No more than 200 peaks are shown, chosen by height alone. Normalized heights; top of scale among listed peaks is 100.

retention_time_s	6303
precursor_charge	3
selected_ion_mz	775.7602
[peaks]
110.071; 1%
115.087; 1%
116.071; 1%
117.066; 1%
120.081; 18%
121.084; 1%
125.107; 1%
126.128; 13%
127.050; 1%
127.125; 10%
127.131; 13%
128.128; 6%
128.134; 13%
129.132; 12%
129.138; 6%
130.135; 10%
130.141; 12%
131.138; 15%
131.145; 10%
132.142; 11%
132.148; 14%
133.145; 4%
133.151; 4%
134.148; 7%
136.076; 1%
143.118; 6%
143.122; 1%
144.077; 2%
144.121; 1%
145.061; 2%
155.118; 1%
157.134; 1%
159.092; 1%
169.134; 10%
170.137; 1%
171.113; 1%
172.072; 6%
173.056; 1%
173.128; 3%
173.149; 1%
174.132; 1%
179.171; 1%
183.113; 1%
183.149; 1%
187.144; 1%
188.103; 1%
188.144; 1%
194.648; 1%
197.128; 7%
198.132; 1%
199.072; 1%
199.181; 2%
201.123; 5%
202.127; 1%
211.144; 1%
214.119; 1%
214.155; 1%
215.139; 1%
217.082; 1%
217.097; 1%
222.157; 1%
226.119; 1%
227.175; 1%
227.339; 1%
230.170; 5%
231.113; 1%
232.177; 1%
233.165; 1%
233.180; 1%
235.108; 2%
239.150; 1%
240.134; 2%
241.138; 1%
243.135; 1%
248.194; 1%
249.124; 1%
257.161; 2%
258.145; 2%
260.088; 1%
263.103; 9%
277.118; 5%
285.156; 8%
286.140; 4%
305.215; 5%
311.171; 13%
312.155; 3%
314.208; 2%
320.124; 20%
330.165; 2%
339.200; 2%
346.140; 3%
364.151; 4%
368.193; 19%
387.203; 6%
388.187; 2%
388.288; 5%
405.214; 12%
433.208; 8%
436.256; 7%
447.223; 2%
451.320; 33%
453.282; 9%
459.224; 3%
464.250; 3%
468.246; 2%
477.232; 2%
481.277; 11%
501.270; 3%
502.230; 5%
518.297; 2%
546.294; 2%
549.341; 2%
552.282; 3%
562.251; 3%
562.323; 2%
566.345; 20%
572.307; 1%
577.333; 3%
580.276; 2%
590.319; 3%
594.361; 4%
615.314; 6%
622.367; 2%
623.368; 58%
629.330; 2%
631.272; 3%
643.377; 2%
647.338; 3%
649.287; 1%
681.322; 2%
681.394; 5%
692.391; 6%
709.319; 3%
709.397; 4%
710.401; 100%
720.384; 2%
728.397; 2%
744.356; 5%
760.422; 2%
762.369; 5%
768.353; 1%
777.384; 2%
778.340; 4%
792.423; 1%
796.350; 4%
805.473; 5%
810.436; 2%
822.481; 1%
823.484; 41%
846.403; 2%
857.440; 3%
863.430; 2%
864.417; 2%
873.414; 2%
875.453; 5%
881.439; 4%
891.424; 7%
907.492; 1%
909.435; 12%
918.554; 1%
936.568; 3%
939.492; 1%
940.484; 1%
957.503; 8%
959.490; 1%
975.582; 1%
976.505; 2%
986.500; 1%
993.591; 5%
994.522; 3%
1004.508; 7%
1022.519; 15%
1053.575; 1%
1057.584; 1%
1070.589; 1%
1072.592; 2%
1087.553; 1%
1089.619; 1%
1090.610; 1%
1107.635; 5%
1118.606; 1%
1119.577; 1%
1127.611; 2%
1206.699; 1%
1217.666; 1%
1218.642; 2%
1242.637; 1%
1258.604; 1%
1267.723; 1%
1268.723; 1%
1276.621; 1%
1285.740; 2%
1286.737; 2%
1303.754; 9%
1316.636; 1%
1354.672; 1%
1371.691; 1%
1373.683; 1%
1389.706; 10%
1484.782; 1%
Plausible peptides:
#1 FDGIFESLLPVNGLLSGDK[TMTpro] [99%]
Calculated mass: 2324.2589 Da | Share of listed intensity explained: 81% | Bond coverage: 17 of 18 | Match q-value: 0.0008 | Source protein: Epidermal growth factor receptor substrate 15-like 1 (Eps15l1, A0A8I6A726) | Location: 131-149 | Protein's organism: Rattus norvegicus | Neutral mass: 2324.259 Da | Order taken from the database: F1-D2
Ion assignments: 117.066 is int. SG-CO, 120.081 is F immonium, 121.084 is F immonium M+1, 126.128 is tag reporter, 127.050 is int. SG-H2O, 127.125 is tag reporter, 127.131 is tag reporter, 128.128 is tag reporter, 128.134 is tag reporter, 129.132 is tag reporter, 129.138 is tag reporter, 130.135 is tag reporter, 130.141 is tag reporter, 131.138 is tag reporter, 131.145 is tag reporter, 132.142 is tag reporter, 132.148 is tag reporter, 133.145 is tag reporter, 133.151 is tag reporter, 134.148 is tag reporter, 143.118 is int. GI-CO, 144.077 is int. NG-CO, 144.121 is int. GI-CO M+1, 145.061 is int. SG, 169.134 is int. PV-CO, 170.137 is int. PV-CO M+1, 171.113 is int. GI, 172.072 is int. NG, 173.056 is int. DG, 173.128 is int. SL-CO, 174.132 is int. SL-CO M+1, 183.113 is int. SL-H2O, 183.149 is int. LP-CO, 197.128 is int. PV, 198.132 is int. PV M+1, 199.072 is int. ES-H2O, 199.181 is int. LL-CO, 201.123 is int. SL, 202.127 is int. SL M+1, 211.144 is int. LP, 214.119 is int. VN, 217.082 is int. ES, 227.175 is int. LL, 235.108 is a2, 240.134 is int. LSG-H2O, 241.138 is int. LSG-H2O M+1, 249.124 is int. FE-CO, 258.145 is int. LSG, 260.088 is int. SGD, 263.103 is b2, 277.118 is int. FE, 285.156 is int. NGL, 286.140 is int. DGI, 305.215 is cleaved tag, 311.171 is int. PVN, 312.155 is int. ESL-H2O, 314.208 is int. SLL, 320.124 is b3, 330.165 is int. ESL, 346.140 is int. FES-H2O, 364.151 is int. FES, 368.193 is int. PVNG, 405.214 is a4, 433.208 is b4, 447.223 is int. GIFE, 451.320 is y1, 477.232 is int. IFES, 481.277 is int. PVNGL, 552.282 is a5, 566.345 is y2, 580.276 is b5, 594.361 is int. PVNGLL, 623.368 is y3, 643.377 is y10-H2O^2, 681.322 is a6, 692.391 is y4-H2O, 709.319 is b6, 710.401 is y4, 768.353 is a7, 778.340 is b7-H2O, 796.350 is b7, 805.473 is y5-H2O, 823.484 is y5, 881.439 is a8, 891.424 is b8-H2O, 909.435 is b8, 918.554 is y6-H2O, 936.568 is y6, 975.582 is y7-H2O, 993.591 is y7, 994.522 is a9, 1004.508 is b9-H2O, 1022.519 is b9, 1107.635 is y8, 1119.577 is b10, 1206.699 is y9, 1218.642 is b11, 1285.740 is y10-H2O, 1286.737 is y10-H2O M+1, 1303.754 is y10, 1371.691 is b13-H2O, 1389.706 is b13, 1484.782 is b14-H2O

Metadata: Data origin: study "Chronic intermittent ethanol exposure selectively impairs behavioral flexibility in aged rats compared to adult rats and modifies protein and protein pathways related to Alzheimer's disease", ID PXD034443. Sample from Rattus norvegicus. Sample conditions: material: hippocampus; time: young adult (8 weeks old at start); tmt mix: ethanol gavage and water gavage rats; fraction: 10. Enzymatic digestion was performed using trypsin. The instrument in this experiment was Q Exactive HF.